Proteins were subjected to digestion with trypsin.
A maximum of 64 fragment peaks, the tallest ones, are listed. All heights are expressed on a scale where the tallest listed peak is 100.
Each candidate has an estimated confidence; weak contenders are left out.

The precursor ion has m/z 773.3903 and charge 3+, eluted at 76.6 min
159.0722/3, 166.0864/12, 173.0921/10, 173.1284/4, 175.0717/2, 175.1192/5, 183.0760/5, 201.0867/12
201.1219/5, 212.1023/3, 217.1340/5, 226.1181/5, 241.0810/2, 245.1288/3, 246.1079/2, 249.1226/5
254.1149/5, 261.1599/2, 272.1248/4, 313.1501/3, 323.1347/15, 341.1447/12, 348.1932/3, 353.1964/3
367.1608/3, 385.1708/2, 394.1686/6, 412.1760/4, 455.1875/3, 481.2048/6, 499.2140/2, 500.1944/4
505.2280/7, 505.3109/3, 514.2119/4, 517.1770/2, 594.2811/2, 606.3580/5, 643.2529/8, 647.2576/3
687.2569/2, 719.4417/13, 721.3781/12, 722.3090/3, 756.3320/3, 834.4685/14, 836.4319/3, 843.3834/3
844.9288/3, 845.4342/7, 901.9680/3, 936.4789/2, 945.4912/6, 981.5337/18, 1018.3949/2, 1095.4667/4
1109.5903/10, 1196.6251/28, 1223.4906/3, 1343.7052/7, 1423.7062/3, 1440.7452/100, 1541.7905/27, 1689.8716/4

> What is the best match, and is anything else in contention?
1. EAASASLFTPFSQFDLTTTKR: very high, 99%

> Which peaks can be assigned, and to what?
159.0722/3 none, 166.0864/12 none, 173.0921/10 a_2, 173.1284/4 int(SL-CO), 175.0717/2 none, 175.1192/5 y_1, 183.0760/5 b_2-H2O, 201.0867/12 b_2
201.1219/5 int(SL), 212.1023/3 none, 217.1340/5 int(PF-CO), 226.1181/5 none, 241.0810/2 none, 245.1288/3 int(PF), 246.1079/2 int(SAS), 249.1226/5 int(FT)
254.1149/5 b_3-H2O, 261.1599/2 int(LF), 272.1248/4 b_3, 313.1501/3 none, 323.1347/15 none, 341.1447/12 b_4-H2O, 348.1932/3 int(SLF), 353.1964/3 none
367.1608/3 none, 385.1708/2 none, 394.1686/6 none, 412.1760/4 b_5-H2O, 455.1875/3 none, 481.2048/6 none, 499.2140/2 b_6-H2O, 500.1944/4 none
505.2280/7 none, 505.3109/3 y_4, 514.2119/4 none, 517.1770/2 none, 594.2811/2 none, 606.3580/5 y_5, 643.2529/8 none, 647.2576/3 none
687.2569/2 none, 719.4417/13 y_6, 721.3781/12 none, 722.3090/3 int(PFSQFD), 756.3320/3 none, 834.4685/14 y_7, 836.4319/3 y_14-NH3++, 843.3834/3 none
844.9288/3 y_14++, 845.4342/7 none, 901.9680/3 none, 936.4789/2 y_16-NH3++, 945.4912/6 none, 981.5337/18 y_8, 1018.3949/2 none, 1095.4667/4 none
1109.5903/10 y_9, 1196.6251/28 y_10, 1223.4906/3 none, 1343.7052/7 y_11, 1423.7062/3 y_12-NH3, 1440.7452/100 y_12, 1541.7905/27 y_13, 1689.8716/4 none

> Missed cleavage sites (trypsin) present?
The peptide has 1, after K20.

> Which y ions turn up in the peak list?
y1, y4, y5, y6, y7, y8, y9, y10, y11, y12, y13 and y14.